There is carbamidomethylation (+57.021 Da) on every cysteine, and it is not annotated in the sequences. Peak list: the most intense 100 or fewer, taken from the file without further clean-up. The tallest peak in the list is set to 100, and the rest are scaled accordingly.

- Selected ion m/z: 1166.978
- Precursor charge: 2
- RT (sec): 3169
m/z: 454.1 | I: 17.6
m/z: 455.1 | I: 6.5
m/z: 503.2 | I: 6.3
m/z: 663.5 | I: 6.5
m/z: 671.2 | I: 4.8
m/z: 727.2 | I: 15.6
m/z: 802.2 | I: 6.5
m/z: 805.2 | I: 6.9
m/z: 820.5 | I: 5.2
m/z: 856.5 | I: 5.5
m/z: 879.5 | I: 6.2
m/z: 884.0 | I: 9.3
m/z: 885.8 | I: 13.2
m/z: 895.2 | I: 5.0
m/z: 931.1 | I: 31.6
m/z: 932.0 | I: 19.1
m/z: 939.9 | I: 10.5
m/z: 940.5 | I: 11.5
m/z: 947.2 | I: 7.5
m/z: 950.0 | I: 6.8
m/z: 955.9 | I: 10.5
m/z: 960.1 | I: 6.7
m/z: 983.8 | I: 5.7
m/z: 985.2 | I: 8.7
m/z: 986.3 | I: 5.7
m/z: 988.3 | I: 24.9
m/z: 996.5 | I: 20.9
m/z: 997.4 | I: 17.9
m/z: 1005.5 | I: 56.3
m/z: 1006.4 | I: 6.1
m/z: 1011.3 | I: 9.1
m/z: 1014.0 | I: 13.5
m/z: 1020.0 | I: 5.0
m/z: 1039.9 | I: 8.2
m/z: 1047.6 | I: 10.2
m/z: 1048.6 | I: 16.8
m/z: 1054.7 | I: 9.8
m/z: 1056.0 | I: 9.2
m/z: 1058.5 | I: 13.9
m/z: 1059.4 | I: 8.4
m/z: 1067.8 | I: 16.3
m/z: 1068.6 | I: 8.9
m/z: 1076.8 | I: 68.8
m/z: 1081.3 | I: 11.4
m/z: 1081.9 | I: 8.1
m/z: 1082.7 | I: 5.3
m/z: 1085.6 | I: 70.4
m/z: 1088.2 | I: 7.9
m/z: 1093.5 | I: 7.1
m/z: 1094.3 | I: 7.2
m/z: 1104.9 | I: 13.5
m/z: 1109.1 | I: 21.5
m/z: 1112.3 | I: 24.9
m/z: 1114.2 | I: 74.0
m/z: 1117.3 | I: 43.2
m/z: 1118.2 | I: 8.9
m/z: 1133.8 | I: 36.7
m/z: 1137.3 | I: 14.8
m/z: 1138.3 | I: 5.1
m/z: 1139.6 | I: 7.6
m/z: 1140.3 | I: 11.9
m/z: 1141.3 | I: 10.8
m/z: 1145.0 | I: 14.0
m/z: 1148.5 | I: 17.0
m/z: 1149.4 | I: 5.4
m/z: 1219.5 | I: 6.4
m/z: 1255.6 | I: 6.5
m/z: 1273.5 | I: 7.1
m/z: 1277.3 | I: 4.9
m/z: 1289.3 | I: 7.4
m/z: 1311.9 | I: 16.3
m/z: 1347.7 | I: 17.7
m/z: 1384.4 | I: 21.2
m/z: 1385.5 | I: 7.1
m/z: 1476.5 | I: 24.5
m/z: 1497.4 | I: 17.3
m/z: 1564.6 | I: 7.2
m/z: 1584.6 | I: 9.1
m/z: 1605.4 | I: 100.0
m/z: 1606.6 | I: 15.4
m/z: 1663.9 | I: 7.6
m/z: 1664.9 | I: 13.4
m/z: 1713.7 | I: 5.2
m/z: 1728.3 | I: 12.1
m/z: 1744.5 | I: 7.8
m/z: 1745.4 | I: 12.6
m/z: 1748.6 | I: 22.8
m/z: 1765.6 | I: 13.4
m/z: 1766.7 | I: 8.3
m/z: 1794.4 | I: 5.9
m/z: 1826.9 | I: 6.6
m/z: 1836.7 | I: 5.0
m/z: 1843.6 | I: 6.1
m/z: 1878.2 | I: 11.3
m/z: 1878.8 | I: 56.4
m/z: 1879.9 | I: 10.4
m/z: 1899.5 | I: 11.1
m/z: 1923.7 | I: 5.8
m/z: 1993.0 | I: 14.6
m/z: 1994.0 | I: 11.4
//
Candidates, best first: {"NTAAMVCSLENREECLMCGS selected as M+1": "moderate", "DTAAMVCSLENREECLMCGS": "very weak"}
The fragments do not clearly separate these candidates.
Ions assigned (first sequence): 454.1 is y4, 727.2 is y6, 985.2 is y8, 1384.4 is y11, 1497.4 is y12, 1584.6 is y13, 1744.5 is y14, 1843.6 is y15, 1347.7 is b12, 1476.5 is b13, 1605.4 is b14, 1765.6 is b15, 1878.8 is b16, 939.9 is b16++, 1005.5 is b17++, 1085.6 is b18++, 1114.2 is b19++, 1748.6 is b15-NH3, 931.1 is b9-NH3 or b16-H2O++, 455.1 is y4 isotope, 986.3 is y8 isotope, 1385.5 is y11 isotope, 1606.6 is b14 isotope, 1766.7 is b15 isotope, 1879.9 is b16 isotope

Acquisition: Taxon: Mus musculus. Conditions of this sample: run type: fraction series; material: testis; extract: phosphopeptides, SCX-IMAC enrichment; fraction: 7. Digestion protease: trypsin. Which instrument and fragmentation? LTQ Orbitrap and CID. Low-resolution MS/MS; allow 0.5 m/z on fragment masses.